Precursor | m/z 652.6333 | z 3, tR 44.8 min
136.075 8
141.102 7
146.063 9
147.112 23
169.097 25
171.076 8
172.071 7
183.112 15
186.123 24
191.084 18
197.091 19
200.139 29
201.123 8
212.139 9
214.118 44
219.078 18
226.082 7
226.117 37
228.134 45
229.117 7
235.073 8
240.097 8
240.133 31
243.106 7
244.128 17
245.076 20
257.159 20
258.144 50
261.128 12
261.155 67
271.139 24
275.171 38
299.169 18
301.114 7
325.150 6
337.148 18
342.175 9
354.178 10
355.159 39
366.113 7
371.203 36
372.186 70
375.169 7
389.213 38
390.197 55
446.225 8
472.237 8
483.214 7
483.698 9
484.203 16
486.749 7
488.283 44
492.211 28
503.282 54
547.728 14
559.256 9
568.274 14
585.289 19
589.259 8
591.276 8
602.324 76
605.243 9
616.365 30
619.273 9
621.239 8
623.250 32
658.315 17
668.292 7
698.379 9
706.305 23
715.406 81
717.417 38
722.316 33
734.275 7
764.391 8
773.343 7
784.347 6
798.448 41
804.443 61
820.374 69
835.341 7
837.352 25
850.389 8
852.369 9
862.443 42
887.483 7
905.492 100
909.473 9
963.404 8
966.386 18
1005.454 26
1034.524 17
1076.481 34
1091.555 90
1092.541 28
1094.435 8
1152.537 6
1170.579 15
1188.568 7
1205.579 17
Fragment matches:
ion	m/z
y1	147.11
y2	261.16
y3	389.21
y4	488.28
y5	602.32
y6	715.41
y7	862.44
b2	219.08
b3	366.11
b5	623.25
b6	722.32
b7	837.35
b8	966.39
b8(2+)	483.70
b9	1094.44
b9(2+)	547.73
b10(2+)	621.24
b13(2+)	784.35
y2-17	244.13
y3-18	371.20
y3-17	372.19
y5-17	585.29
y6-17	698.38
y7-64	798.45
y11-18(2+)	658.32
b5-64	559.26
b5-18	605.24
b7-64	773.34
a2	191.08
int. NVQ	342.18
int. M(+15.99)LN	375.17
int. KEVD	472.24
int. SM(+15.99)KE	492.21
Top hit: MSM(+15.99)KEVDEQM(+15.99)LNVQNK (0.65) / M(+15.99)SMKEVDEQM(+15.99)LNVQNK (0.35)
Positional isomers that this scan does not fully resolve.
Observed mass: 1954.878 Da
Probably co-isolated: VNGETSTIIDQK, 2+, precursor 652.84. Ions: b2 214.12, b3 271.14, y2 275.17, y3 390.20, y4 503.28, y5 616.37, y7 804.44, y8 905.49, y10 1091.56

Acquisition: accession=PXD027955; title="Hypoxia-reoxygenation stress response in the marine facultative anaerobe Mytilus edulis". Biological source: Mytilus edulis. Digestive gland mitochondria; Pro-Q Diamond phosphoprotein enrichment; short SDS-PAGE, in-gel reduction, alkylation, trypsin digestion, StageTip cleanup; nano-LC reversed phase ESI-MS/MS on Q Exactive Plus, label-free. Sample conditions: material: digestive gland mitochondria; extract: phosphoprotein enrichment; treatment: normoxic control. enzyme=trypsin.